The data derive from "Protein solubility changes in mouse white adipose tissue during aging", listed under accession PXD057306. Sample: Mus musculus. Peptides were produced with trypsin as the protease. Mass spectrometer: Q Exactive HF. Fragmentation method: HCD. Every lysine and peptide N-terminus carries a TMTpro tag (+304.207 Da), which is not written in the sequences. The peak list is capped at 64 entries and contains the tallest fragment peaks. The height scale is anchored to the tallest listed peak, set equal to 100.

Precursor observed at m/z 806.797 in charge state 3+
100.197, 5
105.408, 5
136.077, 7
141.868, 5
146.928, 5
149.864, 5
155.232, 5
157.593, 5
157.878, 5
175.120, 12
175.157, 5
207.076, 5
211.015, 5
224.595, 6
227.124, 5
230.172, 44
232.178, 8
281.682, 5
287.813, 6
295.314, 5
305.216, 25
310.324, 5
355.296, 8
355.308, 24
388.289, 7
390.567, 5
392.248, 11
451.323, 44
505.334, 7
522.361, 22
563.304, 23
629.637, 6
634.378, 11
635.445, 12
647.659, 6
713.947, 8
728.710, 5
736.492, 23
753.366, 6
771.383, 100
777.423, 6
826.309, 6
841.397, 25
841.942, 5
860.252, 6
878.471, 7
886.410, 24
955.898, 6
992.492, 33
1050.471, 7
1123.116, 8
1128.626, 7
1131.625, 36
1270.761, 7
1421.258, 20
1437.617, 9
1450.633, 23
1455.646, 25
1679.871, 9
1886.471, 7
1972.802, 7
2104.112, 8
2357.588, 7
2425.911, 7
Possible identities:
- SLENEDKEETLAK - 99%
Molecular formula: C86[13C]21H179N19[15N]6O36
Monoisotopic mass: 2417.3471 Da
Bonds covered: 9 of 12
From protein: Microtubule-actin cross-linking factor 1, isoforms 1/2/3/4 (Macf1, Q9QXZ0)
Protein positions: 1035-1047
Order not shown by the fragments: N4-D6, K7-E8
Marked peaks:
m/z 451.323: y1
m/z 992.492: b6
m/z 305.216: intact tag
m/z 736.492: y4
m/z 522.361: y2
m/z 635.445: y3
m/z 634.378: b3
m/z 392.248: b1
m/z 713.947: y7 2+
m/z 505.334: b2
m/z 777.423: b8 2+
m/z 841.942: b9 2+